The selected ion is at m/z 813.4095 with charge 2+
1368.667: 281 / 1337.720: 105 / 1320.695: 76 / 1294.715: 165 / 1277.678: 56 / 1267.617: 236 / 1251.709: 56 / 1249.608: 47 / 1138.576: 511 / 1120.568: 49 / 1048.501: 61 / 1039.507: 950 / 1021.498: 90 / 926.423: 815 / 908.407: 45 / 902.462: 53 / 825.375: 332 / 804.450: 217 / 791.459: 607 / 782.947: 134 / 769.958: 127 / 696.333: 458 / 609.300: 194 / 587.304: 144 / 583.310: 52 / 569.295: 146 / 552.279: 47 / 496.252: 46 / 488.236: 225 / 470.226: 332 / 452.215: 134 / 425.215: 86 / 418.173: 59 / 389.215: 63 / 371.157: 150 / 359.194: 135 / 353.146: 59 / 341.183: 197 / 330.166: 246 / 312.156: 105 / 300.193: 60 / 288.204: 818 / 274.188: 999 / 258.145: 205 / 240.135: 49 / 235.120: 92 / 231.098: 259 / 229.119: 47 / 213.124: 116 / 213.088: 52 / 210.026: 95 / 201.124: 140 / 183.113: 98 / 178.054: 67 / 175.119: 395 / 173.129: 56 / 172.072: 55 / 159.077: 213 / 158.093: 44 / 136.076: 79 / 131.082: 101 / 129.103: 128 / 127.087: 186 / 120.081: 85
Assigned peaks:
175.119  y(1)
274.188  y(2)
389.215  y(3)
552.279  y(4)
609.300  y(5)
696.333  y(6)
825.375  y(7)
926.423  y(8)
1039.507  y(9)
1138.576  y(10)
1267.617  y(11)
1368.667  y(12)
159.077  b(2)
258.145  b(3)
359.194  b(4)
488.236  b(5)
587.304  b(6)
158.093  y(1)-NH3
908.407  y(8)-H2O
1021.498  y(9)-H2O
1120.568  y(10)-H2O
1249.608  y(11)-H2O
240.135  b(3)-H2O
341.183  b(4)-H2O
470.226  b(5)-H2O
569.295  b(6)-H2O
131.082  a(2)
173.129  internal VT-CO
183.113  internal VT-H2O
201.124  internal VT
213.088  internal TE-H2O
229.119  internal EV
231.098  internal TE
312.156  internal VTE-H2O
330.166  internal VTE
136.076  immonium Y
Peptide call: SAVTEVLTESGYDVR
Probability correct: 99%
Formula: C69H112N18O27
Monoisotopic mass: 1624.7944 Da
Precursor mass error: +6.2 ppm
Backbone bonds with an ion: 13 of 14

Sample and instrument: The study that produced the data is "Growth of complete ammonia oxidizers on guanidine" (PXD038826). The biological material was derived from Candidatus Nitrospira inopinata. Enzyme used for proteolysis: trypsin. Acquired on Q Exactive HF with HCD.